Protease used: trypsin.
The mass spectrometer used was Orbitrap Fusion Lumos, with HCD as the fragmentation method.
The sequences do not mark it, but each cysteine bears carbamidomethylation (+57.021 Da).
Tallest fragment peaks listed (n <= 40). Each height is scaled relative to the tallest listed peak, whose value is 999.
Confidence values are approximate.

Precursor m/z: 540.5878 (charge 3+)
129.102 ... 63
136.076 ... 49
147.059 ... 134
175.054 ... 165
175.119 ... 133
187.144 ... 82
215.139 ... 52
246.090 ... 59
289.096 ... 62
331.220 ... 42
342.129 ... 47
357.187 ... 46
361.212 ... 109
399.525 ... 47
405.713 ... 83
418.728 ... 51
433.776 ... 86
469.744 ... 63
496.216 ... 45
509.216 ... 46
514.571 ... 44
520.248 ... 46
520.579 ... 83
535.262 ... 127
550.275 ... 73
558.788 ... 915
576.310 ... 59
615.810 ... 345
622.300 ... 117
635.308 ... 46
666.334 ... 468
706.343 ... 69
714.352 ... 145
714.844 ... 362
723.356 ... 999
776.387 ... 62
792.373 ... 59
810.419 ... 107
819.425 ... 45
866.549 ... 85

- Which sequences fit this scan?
  (+43.01)-MNTNPSRGPYHFR (90%)

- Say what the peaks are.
  136.076 is Y immonium | 147.059 is a(1) | 175.054 is b(1) | 175.119 is y(1) | 289.096 is b(2) | 550.275 is y(9)-NH3(2+) | 558.788 is y(9)(2+) | 615.810 is y(10)(2+) | 666.334 is y(11)(2+) | 714.352 is y(12)-H2O(2+) | 714.844 is y(12)-NH3(2+) | 723.356 is y(12)(2+) | 776.387 is y(6)

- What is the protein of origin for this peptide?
  Large ribosomal subunit protein uL13 (Rpl13a, P19253), residues 62 to 74; the same sequence is also encoded elsewhere (other genes: 1).

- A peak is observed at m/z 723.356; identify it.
  m/z 723.356 = y(12)(2+); the last 12 residues (NTNPSRGPYHFR), charge 2+.

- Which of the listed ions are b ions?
  b1 and b2.